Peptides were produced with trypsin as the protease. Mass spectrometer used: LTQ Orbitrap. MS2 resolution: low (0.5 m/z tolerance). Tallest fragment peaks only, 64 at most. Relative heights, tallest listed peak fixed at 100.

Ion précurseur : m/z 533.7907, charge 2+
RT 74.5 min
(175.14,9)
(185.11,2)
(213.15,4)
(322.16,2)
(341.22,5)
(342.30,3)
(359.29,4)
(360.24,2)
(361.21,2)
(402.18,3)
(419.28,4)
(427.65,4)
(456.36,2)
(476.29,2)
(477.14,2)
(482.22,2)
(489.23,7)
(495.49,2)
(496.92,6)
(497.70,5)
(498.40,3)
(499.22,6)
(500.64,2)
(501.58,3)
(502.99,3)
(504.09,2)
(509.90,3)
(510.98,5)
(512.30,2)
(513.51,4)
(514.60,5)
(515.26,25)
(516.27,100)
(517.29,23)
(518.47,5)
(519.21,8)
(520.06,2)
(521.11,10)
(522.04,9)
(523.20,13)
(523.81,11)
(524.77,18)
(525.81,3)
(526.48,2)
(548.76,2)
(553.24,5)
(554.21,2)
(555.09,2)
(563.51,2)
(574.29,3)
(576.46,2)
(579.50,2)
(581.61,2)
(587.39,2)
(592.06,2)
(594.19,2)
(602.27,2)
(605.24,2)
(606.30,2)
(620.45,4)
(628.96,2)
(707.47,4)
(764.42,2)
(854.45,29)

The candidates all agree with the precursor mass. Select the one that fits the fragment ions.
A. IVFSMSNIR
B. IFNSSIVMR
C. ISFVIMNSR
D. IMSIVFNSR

IVFSMSNIR (A).

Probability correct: 99%
Labelled peaks: y(1) 175.14, a(2) 185.11, b(2) 213.15, y(3) 402.18, y(4) 489.23, parent-18(2+) 524.77, y(5) 620.45, y(6) 707.47, y(7) 854.45